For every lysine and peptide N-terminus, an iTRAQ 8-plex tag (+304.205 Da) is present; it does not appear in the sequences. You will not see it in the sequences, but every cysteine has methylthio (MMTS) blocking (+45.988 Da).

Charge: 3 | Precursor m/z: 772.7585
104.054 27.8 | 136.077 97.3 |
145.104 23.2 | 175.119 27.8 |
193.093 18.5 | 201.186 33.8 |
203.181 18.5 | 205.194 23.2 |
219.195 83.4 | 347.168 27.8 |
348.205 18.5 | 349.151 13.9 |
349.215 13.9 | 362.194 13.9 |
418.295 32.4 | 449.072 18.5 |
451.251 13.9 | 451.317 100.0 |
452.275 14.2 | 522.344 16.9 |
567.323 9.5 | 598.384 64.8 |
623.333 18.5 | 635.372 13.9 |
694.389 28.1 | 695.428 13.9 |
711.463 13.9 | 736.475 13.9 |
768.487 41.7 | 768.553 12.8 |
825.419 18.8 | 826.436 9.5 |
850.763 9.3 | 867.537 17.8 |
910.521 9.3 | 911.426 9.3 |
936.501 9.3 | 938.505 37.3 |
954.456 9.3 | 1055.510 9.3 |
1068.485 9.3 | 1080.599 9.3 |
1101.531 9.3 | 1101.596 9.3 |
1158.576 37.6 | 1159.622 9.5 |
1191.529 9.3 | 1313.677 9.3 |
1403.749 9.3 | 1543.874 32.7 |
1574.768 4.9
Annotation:
imm. M: 104.05
imm. Y: 136.08
int. GYQ: 349.15
y_1: 451.32
b_1: 452.28
y_2: 598.38
b_3: 623.33
b_4: 694.39
y_3: 711.46
y_4: 768.49
b_5: 825.42
b_6: 938.51
b_8: 1158.58
Candidate sequences:
1. FGNAMLYGYQVGLFK, 0.99
Modifications: only the fixed ones
Molecular formula: C96[13C]14H166N24[15N]2O26S
Monoisotopic mass: 2315.2598 Da
Mass error: -2.6 ppm
Explained intensity: 44%
Residues whose order the peaks leave open: G2-N3, Y7-G8, Y9-V11

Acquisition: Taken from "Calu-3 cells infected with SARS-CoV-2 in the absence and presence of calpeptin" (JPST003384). Species: Homo sapiens. Recorded for this sample: strain: Calu-3; material: cells. Proteolysis: trypsin. Spectrometer: TripleTOF 5600.